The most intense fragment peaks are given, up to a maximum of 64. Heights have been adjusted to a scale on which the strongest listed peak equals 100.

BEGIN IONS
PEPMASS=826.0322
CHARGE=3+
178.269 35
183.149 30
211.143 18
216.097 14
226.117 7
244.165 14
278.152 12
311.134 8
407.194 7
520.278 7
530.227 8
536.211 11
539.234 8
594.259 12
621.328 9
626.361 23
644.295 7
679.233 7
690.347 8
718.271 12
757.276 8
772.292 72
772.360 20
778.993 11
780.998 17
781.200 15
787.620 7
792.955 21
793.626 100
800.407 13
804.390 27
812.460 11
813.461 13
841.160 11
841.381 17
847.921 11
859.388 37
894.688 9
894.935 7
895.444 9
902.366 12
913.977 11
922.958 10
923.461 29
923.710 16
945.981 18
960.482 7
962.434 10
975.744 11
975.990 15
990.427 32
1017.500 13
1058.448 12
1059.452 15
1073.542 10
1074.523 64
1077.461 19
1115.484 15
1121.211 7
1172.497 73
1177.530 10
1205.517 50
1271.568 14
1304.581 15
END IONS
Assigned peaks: 216.097 = int SQ | 278.152 = y2 | 407.194 = y3 | 520.278 = y4 | 530.227 = b11-18^2 | 539.234 = b11^2 | 594.259 = b12-18^2 | 621.328 = y5 | 644.295 = b6 | 690.347 = y6-98 | 772.360 = b8 | 804.390 = y7-98 | 841.381 = b9-18 | 859.388 = b9 | 902.366 = y7 | 960.482 = y9-98 | 962.434 = a10 | 990.427 = b10 | 1017.500 = y10-98 | 1058.448 = y9 | 1059.452 = b11-18 | 1074.523 = y11-98 | 1077.461 = b11 | 1115.484 = y10 | 1172.497 = y11 | 1177.530 = a12 | 1205.517 = b12 | 1271.568 = y12 | 1304.581 = b13
Call: GIDRDSGASMSQVGGGVNS(ph)TLEMK (confidence 0.90); or GIDRDSGASMSQVGGGVNST(ph)LEMK (confidence 0.10)
These differ only in where the modification sits.
Calculated monoisotopic mass: 2475.0771 Da | Explained intensity: 47% | Cleavages seen: 14 of 23 | Precursor neutral mass: 2475.075 Da

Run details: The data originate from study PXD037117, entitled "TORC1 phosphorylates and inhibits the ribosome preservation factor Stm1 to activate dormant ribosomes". Species in the dataset: Saccharomyces cerevisiae and Homo sapiens. The sample: extract: phosphopeptides (Fe(III)-IMAC enrichment). For these measurements the instrument was Orbitrap Fusion Lumos.